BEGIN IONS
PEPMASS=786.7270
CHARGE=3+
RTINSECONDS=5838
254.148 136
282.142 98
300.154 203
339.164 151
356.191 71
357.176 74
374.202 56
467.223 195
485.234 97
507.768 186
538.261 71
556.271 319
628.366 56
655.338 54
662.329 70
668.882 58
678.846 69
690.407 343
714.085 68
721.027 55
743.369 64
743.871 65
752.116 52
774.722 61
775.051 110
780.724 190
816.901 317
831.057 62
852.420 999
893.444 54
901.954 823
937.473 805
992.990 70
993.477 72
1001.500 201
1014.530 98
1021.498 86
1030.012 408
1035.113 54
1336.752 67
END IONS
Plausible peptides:
* (fo)-LGTGQAVAFENIDKAPEERER (confidence 35%)
Ion assignments:
* 852.420 = y14++
* 901.954 = y15++
* 937.473 = y16++
* 1030.012 = y18++
* 556.271 = b6
* 816.901 = y13++
* 300.154 = b3
* 1001.500 = y17++
* 467.223 = b5-H2O
* 780.724 = prec-H2O+++
* 507.768 = y8++
* 339.164 = b4-H2O
* 1014.530 = y8
* 282.142 = b3-H2O
* 485.234 = b5
* 1021.498 = y18-NH3++
* 357.176 = b4
* 356.191 = int. GQAV
* 538.261 = b6-H2O
* 992.990 = y17-NH3++
* 678.846 = y11++
* 743.871 = y12++ isotope
* 743.369 = y12++
* 655.338 = b7
* 893.444 = y15-NH3++

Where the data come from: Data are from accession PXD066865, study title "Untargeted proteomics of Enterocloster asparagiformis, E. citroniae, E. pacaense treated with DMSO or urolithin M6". Conditions of this sample: material: cell lysate; treatment: vehicle (DMSO); time: 4 h. Proteolytic enzyme: trypsin. The data come from Orbitrap Fusion.